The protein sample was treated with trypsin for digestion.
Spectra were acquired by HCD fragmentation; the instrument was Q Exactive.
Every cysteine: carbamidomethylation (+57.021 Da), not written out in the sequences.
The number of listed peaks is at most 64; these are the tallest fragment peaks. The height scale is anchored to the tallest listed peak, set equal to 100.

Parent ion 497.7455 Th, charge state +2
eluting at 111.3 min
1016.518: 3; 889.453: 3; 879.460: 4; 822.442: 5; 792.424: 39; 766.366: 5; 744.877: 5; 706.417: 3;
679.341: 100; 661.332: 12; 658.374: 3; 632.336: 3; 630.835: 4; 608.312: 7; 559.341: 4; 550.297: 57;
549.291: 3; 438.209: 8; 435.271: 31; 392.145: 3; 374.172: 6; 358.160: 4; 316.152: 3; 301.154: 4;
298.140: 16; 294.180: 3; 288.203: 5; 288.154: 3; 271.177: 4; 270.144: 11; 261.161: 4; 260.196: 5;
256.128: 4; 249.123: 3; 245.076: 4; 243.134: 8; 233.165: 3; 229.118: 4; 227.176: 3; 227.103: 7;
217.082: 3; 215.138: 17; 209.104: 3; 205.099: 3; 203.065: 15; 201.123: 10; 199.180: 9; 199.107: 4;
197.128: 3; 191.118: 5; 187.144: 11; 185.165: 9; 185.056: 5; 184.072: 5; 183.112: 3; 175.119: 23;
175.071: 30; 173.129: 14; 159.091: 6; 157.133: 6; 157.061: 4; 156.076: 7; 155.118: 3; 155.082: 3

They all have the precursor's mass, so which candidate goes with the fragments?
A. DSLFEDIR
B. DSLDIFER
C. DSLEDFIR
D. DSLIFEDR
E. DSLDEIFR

(C)
The b and y ions that match come to 7 for A, 6 for B, 9 for C, 6 for D and 7 for E.

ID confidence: 99%
Marked peaks: 175.119 y1 +R | 288.203 y2 +I | 435.271 y3 +F | 550.297 y4 +D | 679.341 y5 +E | 792.424 y6 +L | 879.460 y7 +S | 203.065 b2 +DS | 316.152 b3 +L | 271.177 y2-NH3 | 661.332 y5-H2O | 185.056 b2-H2O | 298.140 b3-H2O | 175.071 a2 | 288.154 a3 | 173.129 int SL-CO | 183.112 int SL-H2O | 201.123 int SL | 215.138 int LE-CO | 217.082 int ED-CO | 233.165 int FI-CO | 243.134 int LE | 245.076 int ED | 261.161 int FI | 358.160 int LED | 392.145 int EDF